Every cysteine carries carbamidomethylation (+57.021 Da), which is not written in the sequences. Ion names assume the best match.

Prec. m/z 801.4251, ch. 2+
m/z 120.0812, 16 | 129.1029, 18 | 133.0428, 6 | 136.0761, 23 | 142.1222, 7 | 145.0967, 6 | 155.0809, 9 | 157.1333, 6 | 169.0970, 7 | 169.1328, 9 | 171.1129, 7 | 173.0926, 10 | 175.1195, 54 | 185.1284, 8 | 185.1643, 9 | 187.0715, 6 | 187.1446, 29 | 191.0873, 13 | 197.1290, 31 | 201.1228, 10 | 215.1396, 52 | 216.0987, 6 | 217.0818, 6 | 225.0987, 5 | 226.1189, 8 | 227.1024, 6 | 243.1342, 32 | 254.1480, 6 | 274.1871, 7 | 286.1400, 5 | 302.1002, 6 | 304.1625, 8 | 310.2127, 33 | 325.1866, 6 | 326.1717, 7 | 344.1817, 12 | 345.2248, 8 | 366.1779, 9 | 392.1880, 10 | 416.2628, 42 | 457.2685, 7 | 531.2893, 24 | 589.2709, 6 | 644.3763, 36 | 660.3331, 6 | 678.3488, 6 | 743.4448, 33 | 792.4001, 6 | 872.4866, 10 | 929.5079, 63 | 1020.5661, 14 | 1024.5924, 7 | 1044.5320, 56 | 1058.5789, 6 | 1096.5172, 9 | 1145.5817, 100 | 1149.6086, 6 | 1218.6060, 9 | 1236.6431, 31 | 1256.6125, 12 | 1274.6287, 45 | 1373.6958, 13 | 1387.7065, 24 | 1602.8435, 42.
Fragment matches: int AV at 171.1129 | y(1) at 175.1195 | int GE at 187.0715 | a(2) at 187.1446 | b(2)-H2O at 197.1290 | b(2) at 215.1396 | int TD at 217.0818 | int LE at 243.1342 | y(2) at 274.1871 | int GEV at 286.1400 | int DGE at 302.1002 | b(3)-H2O at 310.2127 | int TLE-H2O at 326.1717 | int TLE at 344.1817 | y(3) at 345.2248 | y(4) at 416.2628 | b(4) at 457.2685 | y(5) at 531.2893 | y(6) at 644.3763 | y(7) at 743.4448 | y(8) at 872.4866 | y(9) at 929.5079 | y(10) at 1044.5320 | y(11) at 1145.5817 | y(12)-H2O at 1256.6125 | y(12) at 1274.6287 | y(13) at 1387.7065
Leading candidate: LTLETDGEVLDAAVR
Reliability: very high, 99%
Elemental formula: C68H116N18O26 | Calculated mass: 1600.8308 Da | Mass error: +3.0 ppm | Cleavages seen: 13 of 14 | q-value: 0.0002 | Protein match: 2-dehydropantoate 2-reductase (panE, A0ABY3Z5Y6) | Residues: 47-61 | Order taken from the database: L1-T2

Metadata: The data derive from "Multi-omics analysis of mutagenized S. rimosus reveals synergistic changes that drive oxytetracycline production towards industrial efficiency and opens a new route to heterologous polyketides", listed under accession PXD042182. Material from Streptomyces rimosus subsp. rimosus was analysed. Conditions of this sample: material: cells. Proteins were subjected to digestion with trypsin. What were the spectra measured on? Q Exactive HF. Where isotope peaks gave a fragment's charge, it was converted to its singly charged m/z.